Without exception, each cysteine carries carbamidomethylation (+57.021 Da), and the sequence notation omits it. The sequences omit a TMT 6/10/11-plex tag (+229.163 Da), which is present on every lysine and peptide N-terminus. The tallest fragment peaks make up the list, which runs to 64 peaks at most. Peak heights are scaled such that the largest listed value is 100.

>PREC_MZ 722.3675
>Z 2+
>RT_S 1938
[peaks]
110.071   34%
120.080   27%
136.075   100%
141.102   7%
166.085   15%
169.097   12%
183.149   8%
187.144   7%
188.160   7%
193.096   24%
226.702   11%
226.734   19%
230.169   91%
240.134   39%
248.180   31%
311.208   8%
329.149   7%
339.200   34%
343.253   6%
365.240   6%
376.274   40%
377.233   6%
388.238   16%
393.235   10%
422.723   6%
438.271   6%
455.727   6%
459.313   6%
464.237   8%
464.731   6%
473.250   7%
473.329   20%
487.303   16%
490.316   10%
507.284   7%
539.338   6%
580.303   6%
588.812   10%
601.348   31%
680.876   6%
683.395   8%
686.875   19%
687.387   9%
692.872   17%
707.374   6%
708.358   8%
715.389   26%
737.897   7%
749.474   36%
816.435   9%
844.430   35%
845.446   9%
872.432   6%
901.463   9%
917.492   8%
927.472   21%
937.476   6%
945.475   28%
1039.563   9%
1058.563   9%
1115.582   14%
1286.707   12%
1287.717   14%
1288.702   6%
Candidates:
1. GTVNNETLGYF: 0.99
Modified residues: only the fixed ones; Formula: C62[13C]4H99N14[15N]O21; Precursor mass error: -2.8 ppm; Explained intensity: 45%; Measured neutral mass: 1442.720 Da; Peptide ends: one end was not made by the enzyme
Annotated peaks: y1 at 166.085, y2 at 329.149, b2 at 388.238, b3 at 487.303, b4 at 601.348, b5 at 715.389, b6 at 844.430, b7 at 945.475, b8 at 1058.563, b9 at 1115.582, b7-H2O at 927.472, a3 at 459.313, a5 at 687.387, a6 at 816.435, a7 at 917.492, imm. F at 120.080, imm. Y at 136.075, tag ion at 230.169, b6 isotope at 845.446

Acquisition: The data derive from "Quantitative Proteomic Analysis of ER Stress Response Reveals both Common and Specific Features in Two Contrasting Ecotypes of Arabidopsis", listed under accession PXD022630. Species: Arabidopsis thaliana. The sample: material: whole seedlings. Digestion: trypsin. Mass spectrometer Q Exactive, fragmentation HCD.